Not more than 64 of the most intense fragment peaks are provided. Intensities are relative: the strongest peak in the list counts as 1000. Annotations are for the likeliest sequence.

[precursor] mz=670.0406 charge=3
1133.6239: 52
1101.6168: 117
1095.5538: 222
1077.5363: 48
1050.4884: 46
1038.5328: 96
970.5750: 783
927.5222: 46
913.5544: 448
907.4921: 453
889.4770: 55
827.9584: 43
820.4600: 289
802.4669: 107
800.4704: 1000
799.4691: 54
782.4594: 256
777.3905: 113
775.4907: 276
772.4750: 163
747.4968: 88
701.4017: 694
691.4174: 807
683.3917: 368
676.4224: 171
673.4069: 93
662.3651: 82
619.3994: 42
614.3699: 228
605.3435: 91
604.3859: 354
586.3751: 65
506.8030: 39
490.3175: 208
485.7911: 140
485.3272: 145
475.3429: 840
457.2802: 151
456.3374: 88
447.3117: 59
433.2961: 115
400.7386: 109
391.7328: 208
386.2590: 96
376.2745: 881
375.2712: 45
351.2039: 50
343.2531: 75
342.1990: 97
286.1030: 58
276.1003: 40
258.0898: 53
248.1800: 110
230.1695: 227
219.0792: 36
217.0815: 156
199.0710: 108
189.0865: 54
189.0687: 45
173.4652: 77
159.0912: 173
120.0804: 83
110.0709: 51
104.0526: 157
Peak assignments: 376.2745: y1 +K(tmt); 475.3429: y2 +V; 604.3859: y3 +E; 691.4174: y4 +S; 820.4600: y5 +E; 907.4921: y6 +S; 1038.5328: y7 +M; 1095.5538: y8 +G; 386.2590: b2 +(tmt)-GV; 485.3272: b3 +V; 614.3699: b4 +E; 701.4017: b5 +S; 800.4704: b6 +V; 913.5544: b7 +L; 970.5750: b8 +G; 1101.6168: b9 +M; 586.3751: y3-H2O; 673.4069: y4-H2O; 889.4770: y6-H2O; 1077.5363: y8-H2O; 683.3917: b5-H2O; 782.4594: b6-H2O; 772.4750: a6; 189.0687: int. GM; 189.0865: int. ES-CO; 199.0710: int. ES-H2O; 217.0815: int. ES; 219.0792: int. MS; 258.0898: int. GMS-H2O; 276.1003: int. GMS; 104.0526: Imm-M; 230.1695: whole tag
Peptide candidates: {"(tmt)-GVVESVLGMSESEVK(tmt)": "secure, 99%"}
Modified residues: a TMT 6/10/11-plex tag on the N-terminus and a TMT 6/10/11-plex tag on K15
Elemental formula: C81[13C]8H152N18[15N]2O29S
Monoisotopic mass: 2007.0964 Da
Mass error: +1.8 ppm
Explained intensity: 75%
Backbone bonds with an ion: 13 of 14
Species: Chaetomium thermophilum
Stretches of unproven order: G1-V2

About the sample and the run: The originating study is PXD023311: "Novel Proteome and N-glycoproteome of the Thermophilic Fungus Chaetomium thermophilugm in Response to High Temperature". The sample was prepared from Thermochaetoides thermophila. Recorded for this sample: strain: CGMCC 3.17990; material: mycelium; medium: CCM medium; time: 3 days growth; temperature: 30, 50 and 55 °C mixed in one TMT set; fraction: 17. The sample was digested using trypsin. Instrument and fragmentation method: Q Exactive Plus, HCD.